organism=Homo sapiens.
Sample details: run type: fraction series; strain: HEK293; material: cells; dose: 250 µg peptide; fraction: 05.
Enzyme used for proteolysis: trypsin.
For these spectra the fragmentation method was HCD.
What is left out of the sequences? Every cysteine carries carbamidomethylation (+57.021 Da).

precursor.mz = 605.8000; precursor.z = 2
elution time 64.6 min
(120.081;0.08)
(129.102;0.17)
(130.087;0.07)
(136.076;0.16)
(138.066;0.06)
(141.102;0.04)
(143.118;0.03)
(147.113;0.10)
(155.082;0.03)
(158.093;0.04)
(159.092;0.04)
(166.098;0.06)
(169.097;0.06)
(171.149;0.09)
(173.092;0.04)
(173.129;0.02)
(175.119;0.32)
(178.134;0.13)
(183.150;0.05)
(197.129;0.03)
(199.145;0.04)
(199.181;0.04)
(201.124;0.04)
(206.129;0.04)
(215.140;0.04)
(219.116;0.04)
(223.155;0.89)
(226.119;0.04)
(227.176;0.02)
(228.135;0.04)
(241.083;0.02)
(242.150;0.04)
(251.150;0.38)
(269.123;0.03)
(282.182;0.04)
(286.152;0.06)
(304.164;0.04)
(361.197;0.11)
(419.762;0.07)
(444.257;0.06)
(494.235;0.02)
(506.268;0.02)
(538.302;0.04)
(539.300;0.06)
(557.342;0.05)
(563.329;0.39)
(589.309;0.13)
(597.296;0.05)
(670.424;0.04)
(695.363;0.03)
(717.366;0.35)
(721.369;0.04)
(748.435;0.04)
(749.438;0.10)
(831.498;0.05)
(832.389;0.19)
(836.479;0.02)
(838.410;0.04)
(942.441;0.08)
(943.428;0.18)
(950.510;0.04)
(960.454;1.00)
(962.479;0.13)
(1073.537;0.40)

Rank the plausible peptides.
HIQDLNWQ(deam)R
Confidence: good

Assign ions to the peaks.
175.119 is y1+ | 304.164 is y2+ | 717.366 is y5+ | 832.389 is y6+ | 960.454 is y7+ | 1073.537 is y8+ | 251.150 is b2+ | 494.235 is b4+ | 721.369 is b6+ | 158.093 is y1-NH3+ | 286.152 is y2-H2O+ | 942.441 is y7-H2O+ | 943.428 is y7-NH3+ | 361.197 is b3-H2O+ | 589.309 is b5-H2O+ | 223.155 is a2+ | 228.135 is int(LN) | 242.150 is int(IQ) | 159.092 is imm(W)

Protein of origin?
Pre-mRNA-splicing factor SPF27 (BCAS2, O75934), residues 159 to 167.